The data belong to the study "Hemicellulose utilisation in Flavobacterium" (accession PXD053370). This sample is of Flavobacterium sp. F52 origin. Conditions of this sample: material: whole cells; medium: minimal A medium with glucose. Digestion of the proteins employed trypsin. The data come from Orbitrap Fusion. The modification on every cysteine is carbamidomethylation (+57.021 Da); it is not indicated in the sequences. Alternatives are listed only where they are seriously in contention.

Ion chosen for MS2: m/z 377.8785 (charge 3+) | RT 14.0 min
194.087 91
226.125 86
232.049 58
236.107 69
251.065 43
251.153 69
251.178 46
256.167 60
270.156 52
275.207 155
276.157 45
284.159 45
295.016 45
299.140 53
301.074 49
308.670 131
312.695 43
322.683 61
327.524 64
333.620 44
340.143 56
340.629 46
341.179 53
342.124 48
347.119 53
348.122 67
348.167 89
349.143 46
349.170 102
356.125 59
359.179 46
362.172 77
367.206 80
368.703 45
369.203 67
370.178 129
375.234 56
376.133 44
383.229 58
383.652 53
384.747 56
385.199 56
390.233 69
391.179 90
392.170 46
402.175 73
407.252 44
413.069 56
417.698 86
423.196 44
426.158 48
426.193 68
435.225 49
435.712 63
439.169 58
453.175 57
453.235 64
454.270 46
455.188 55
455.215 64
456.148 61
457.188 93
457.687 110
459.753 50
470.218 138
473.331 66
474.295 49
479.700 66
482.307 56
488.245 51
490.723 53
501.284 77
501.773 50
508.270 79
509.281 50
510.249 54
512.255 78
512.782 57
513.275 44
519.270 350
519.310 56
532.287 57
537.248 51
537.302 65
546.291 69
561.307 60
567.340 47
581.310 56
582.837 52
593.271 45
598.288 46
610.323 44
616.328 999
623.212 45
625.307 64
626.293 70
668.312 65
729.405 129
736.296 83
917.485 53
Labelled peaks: 275.207 = y2, 284.159 = b3-H2O, 308.670 = y5^2, 390.233 = y3, 519.270 = y4, 616.328 = y5, 729.405 = y6, 917.485 = y8
Best hit: TISTLPEDKK
Confidence: 0.99
Theoretical neutral mass: 1130.6183 Da
Mass error: -4.1 ppm
Share of listed intensity explained: 26%
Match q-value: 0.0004
Measured neutral mass: 1130.614 Da
Residues whose order the peaks leave open: T1-I2, S3-T4